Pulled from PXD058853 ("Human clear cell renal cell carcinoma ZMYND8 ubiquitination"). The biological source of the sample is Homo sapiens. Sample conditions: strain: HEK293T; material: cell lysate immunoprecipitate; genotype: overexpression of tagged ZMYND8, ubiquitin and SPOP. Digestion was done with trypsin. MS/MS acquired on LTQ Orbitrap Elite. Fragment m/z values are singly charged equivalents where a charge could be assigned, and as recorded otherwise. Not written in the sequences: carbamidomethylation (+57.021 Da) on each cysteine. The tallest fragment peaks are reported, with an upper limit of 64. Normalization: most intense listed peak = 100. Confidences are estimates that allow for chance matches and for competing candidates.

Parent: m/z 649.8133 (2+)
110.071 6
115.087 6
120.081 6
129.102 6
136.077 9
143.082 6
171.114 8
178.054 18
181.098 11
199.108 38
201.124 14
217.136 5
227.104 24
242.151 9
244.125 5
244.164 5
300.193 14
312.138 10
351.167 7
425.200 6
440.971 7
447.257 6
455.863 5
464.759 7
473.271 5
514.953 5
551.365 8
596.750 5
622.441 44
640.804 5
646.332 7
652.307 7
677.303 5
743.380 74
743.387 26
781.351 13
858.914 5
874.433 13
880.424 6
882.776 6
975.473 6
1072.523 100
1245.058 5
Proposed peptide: PEPTMPPTSWR
Probability: 99%
Not ruled out: nothing close
Formula: C58H87N15O17S
Theoretical neutral mass: 1297.6125 Da
Precursor mass error: -0.4 ppm
Explained intensity: 47%
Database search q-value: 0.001
Source protein: ATP-dependent RNA helicase DHX30 (DHX30, Q7L2E3)
Residues: 156-166
Ion assignments: 646.332 = y5+, 743.380 = y6+, 874.433 = y7+, 975.473 = y8+, 1072.523 = y9+, 227.104 = b2+, 425.200 = b4+, 199.108 = a2+, 640.804 = precursor-H2O++